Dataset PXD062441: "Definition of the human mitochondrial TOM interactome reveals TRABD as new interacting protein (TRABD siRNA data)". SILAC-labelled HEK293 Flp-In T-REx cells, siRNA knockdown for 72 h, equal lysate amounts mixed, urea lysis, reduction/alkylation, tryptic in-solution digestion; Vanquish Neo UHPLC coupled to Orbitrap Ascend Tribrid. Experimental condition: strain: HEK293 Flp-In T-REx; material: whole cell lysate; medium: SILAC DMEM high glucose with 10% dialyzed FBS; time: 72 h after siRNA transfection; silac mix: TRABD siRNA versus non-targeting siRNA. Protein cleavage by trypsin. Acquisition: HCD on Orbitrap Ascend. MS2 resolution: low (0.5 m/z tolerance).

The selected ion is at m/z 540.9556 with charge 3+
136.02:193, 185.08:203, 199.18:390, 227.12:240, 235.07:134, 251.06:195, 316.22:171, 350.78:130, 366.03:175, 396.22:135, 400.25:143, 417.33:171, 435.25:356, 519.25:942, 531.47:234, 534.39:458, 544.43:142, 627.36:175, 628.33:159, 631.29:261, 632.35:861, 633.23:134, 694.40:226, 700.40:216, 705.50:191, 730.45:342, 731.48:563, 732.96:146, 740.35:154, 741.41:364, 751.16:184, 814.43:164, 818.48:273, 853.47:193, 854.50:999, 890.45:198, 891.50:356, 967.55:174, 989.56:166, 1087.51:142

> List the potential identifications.
VPTHVPVC[+57.0215]VLGNYR[+10.0083]
Chance of being right: 99%

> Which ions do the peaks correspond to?
immonium Y 136.02; y1 185.08; b6++ 316.22; b7++ or y6++ 366.03; b4-H2O 417.33; b4 435.25; y4 519.25; b5 534.39; y9++ 544.43; b6 631.29; y5 632.35; y5 M+1 633.23; b7 730.45; y6 731.48; b8 890.45; y7 891.50; b9 989.56; y9 1087.51

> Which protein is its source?
Rab-like protein 6 (RABL6, Q3YEC7), residues 165 to 178.